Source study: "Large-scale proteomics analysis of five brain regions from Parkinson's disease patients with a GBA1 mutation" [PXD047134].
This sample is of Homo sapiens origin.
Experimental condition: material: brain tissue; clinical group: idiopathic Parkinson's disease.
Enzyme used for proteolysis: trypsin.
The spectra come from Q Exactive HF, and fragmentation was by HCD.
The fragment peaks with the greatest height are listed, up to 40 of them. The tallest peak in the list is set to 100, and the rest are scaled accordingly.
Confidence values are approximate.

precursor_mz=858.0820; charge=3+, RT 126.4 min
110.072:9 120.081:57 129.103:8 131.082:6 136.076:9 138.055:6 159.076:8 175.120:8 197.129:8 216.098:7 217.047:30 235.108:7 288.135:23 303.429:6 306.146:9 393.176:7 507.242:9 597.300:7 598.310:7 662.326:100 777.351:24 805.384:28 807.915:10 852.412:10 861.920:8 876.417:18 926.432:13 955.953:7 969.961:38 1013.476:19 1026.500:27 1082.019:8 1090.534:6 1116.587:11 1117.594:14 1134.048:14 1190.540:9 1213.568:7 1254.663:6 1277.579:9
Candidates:
#1 GTFSQLSELHCDKLHVDPENFR, 0.99
Elemental formula: C112H170N32O36S; Calculated mass: 2571.2176 Da; Precursor mass error: +2.5 ppm; Bonds covered: 14 of 21; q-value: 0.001; From protein: Hemoglobin subunit delta (HBD, P02042); Observed mass: 2571.224 Da; Stretches of unproven order: G1-T2, H10-D12, K13-L14, P18-F21
Fragment ions:
110.072 9 imm H
120.081 57 imm F
129.103 8 ?
131.082 6 a2
136.076 9 ?
138.055 6 ?
159.076 8 b2
175.120 8 y1
197.129 8 ?
216.098 7 SQ internal
217.047 30 ?
235.108 7 FS internal
288.135 23 b3-H2O
303.429 6 ?
306.146 9 b3
393.176 7 b4
507.242 9 y8++
597.300 7 ?
598.310 7 ?
662.326 100 y5
777.351 24 y6
805.384 28 y13++
807.915 10 ?
852.412 10 precursor-NH3+++
861.920 8 y14++
876.417 18 y7
926.432 13 y15++
955.953 7 b17++
969.961 38 y16++
1013.476 19 y8
1026.500 27 y17++
1082.019 8 y18-NH3++
1090.534 6 y18++
1116.587 11 ?
1117.594 14 ?
1134.048 14 y19++
1190.540 9 b21-H2O++
1213.568 7 ?
1254.663 6 y10
1277.579 9 ?